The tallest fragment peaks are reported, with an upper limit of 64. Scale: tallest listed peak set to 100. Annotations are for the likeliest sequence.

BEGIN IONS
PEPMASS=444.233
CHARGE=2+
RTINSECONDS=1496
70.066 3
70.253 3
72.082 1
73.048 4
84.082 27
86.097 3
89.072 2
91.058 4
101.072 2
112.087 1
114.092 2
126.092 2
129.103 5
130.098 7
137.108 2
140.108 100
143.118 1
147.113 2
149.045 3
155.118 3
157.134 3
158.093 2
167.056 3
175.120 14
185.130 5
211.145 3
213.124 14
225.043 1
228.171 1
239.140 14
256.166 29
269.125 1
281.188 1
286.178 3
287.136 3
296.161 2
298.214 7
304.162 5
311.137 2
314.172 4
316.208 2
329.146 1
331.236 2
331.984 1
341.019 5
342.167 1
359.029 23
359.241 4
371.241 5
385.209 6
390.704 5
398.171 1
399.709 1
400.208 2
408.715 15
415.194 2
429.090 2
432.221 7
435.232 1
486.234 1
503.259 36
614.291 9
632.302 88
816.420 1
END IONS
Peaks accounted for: 175.120 = y1 +R | 304.162 = y2 +E | 432.221 = y3 +Q | 503.259 = y4 +A | 632.302 = y5 +E | 816.420 = y6 +K(+56.03) | 408.715 = y6(2+) | 256.166 = b2 +AK(+56.03) | 385.209 = b3 +E | 158.093 = y1-17 | 287.136 = y2-17 | 415.194 = y3-17 | 486.234 = y4-17 | 614.291 = y5-18 | 399.709 = y6-18(2+) | 239.140 = b2-17 | 228.171 = a2 | 435.232 = precursor-18(2+) | 286.178 = int(K(+56.03)E-28) | 296.161 = int(K(+56.03)E-18) | 311.137 = int(EAQ-18) | 314.172 = int(K(+56.03)E) | 329.146 = int(EAQ) | 101.072 = immonium Q | 112.087 = immonium R-17
What it could be:
* AK(+56.03)EAQER, fairly confident, 90%
PTMs: propionylation on K2
Calculated monoisotopic mass: 886.4508 Da
Matched intensity: 49%
From protein: Leucine-rich repeat-containing protein 59 (LRRC59, Q96AG4)
Organism: Homo sapiens
Observed mass: 886.451 Da

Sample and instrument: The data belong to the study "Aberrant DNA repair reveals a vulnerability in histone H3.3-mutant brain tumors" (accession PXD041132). In terms of species, the sample is from Homo sapiens. Conditions of this sample: strain: U2OS; material: cells (histone gel bands from total extract). Peptides were produced with trypsin as the protease. Acquisition details: instrument Q Exactive HF, fragmentation HCD.